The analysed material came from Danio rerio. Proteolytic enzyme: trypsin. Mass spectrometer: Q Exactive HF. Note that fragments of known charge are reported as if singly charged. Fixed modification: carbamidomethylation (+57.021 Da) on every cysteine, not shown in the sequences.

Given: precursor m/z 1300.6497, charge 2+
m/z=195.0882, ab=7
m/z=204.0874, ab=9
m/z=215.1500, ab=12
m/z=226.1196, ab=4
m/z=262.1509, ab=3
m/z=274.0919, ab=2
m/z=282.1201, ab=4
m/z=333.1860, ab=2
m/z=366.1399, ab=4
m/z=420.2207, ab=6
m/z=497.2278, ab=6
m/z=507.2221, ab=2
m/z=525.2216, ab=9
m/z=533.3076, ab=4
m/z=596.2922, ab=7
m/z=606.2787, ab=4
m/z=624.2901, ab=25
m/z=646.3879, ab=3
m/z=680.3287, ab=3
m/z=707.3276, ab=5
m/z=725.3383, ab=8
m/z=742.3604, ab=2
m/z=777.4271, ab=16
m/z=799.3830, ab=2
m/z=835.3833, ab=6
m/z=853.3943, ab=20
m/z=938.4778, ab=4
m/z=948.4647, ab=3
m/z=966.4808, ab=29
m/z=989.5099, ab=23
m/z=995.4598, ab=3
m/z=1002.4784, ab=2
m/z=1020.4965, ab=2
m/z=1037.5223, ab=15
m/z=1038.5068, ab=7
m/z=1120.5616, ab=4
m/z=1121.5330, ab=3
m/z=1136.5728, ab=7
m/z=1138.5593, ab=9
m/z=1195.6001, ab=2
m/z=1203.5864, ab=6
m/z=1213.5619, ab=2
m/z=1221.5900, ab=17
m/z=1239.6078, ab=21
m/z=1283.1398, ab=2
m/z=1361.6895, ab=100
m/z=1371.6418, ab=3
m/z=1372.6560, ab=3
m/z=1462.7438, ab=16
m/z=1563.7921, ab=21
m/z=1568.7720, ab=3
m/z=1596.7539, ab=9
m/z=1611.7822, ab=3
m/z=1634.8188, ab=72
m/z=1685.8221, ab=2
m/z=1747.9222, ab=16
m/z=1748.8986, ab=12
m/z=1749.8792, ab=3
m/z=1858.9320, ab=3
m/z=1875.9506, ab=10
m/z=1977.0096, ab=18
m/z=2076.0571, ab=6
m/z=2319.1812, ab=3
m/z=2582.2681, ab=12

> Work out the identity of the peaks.
262.1509 y2+ +SR
333.1860 y3+ +A
420.2207 y4+ +S
533.3076 y5+ +L
646.3879 y6+ +I
777.4271 y7+ +M
989.5099 y9+ +PD
1136.5728 y10+ +F
1361.6895 y12+ +PQ
1462.7438 y13+ +T
1563.7921 y14+ +T
1634.8188 y15+ +A
1747.9222 y16+ +I
1875.9506 y17+ +Q
938.4778 y17++
1977.0096 y18+ +T
2076.0571 y19+ +V
2319.1812 y21+ +GW
195.0882 b2+ +GH
282.1201 b3+ +S
525.2216 b5+ +GW
624.2901 b6+ +V
725.3383 b7+ +T
853.3943 b8+ +Q
966.4808 b9+ +I
1037.5223 b10+ +A
1138.5593 b11+ +T
1239.6078 b12+ +T
1611.7822 b15+ +PQF
1858.9320 y17-NH3+
606.2787 b6-H2O+
707.3276 b7-H2O+
835.3833 b8-H2O+
948.4647 b9-H2O+
1020.4965 b10-NH3+
1120.5616 b11-H2O+
1121.5330 b11-NH3+
1221.5900 b12-H2O+
497.2278 a5+
596.2922 a6+
226.1196 PQ internal

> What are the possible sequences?
GHSGWVTQIATTPQFPDMILSASR (confidence 99%)

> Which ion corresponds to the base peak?
m/z 1361.6895 represents y12+, namely the last 12 residues (PQFPDMILSASR), charge 1+.

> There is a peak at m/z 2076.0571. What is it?
The ion observed at m/z 2076.0571 is y19+. It represents the last 19 residues (VTQIATTPQFPDMILSASR), charge 1+.

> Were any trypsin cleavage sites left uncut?
Missed sites: 0.